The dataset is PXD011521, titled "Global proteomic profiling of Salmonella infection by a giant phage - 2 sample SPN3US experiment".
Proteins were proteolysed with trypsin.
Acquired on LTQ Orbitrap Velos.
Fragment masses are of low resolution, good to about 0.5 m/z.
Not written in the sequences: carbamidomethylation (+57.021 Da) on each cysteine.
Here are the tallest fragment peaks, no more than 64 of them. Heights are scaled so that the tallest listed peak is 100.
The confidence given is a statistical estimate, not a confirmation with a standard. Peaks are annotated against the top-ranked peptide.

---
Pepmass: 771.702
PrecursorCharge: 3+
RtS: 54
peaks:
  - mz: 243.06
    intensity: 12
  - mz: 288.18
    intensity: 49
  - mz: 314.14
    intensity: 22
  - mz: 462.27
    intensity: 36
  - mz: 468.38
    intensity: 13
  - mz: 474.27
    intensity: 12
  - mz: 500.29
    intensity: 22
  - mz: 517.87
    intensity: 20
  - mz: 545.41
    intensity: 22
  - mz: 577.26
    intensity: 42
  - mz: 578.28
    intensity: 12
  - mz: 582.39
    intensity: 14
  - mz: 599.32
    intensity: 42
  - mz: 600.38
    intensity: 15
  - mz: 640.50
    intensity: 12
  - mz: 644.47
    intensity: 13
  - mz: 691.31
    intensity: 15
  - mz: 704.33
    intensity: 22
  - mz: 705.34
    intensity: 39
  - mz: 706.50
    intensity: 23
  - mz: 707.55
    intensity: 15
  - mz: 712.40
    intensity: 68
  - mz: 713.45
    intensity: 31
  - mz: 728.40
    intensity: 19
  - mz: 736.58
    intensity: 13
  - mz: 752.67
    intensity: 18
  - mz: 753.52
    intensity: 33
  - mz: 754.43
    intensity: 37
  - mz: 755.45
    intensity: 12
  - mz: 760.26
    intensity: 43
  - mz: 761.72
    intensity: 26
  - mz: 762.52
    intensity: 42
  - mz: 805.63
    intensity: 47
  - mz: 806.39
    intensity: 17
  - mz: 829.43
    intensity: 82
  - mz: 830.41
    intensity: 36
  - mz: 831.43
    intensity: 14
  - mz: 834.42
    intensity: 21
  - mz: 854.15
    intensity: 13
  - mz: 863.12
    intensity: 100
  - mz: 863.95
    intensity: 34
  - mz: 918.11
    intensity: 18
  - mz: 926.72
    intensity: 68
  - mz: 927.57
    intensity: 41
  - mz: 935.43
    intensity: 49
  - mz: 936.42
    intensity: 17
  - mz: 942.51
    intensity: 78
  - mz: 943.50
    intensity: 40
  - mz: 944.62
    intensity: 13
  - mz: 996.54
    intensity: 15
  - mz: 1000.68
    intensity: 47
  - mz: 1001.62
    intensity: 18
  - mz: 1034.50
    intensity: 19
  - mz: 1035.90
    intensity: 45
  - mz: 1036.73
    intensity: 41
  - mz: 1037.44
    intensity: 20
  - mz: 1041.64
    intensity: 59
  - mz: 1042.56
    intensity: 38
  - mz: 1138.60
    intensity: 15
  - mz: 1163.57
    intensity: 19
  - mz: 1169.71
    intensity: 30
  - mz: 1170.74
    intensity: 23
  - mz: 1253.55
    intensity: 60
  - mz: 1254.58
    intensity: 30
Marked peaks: 926.72 is y16++; 712.40 is y12++; 935.43 is y8; 805.63 is y14++; 1035.90 is y18++; 760.26 is b7; 577.26 is y5; 705.34 is y6; 462.27 is y4; 706.50 is y6 isotope; 314.14 is b3; 834.42 is y7; 517.87 is y9++; 1034.50 is y9; 1163.57 is y10; 936.42 is y8 isotope; 582.39 is y10++; 468.38 is y8++; 578.28 is y5 isotope; 243.06 is b2
Call: NQAFKNGEFIEVTEKDTEGR picked at isotope +1
Match confidence: 90%
Other candidates: RATTDVM[Oxidation]PFKDEAQEQQFR (confidence 5%)
Another sequence also explains some of the peaks.
Explained intensity: 32%
Backbone bonds with an ion: 13 of 19
Neutral mass: 2312.084 Da (M+1 peak)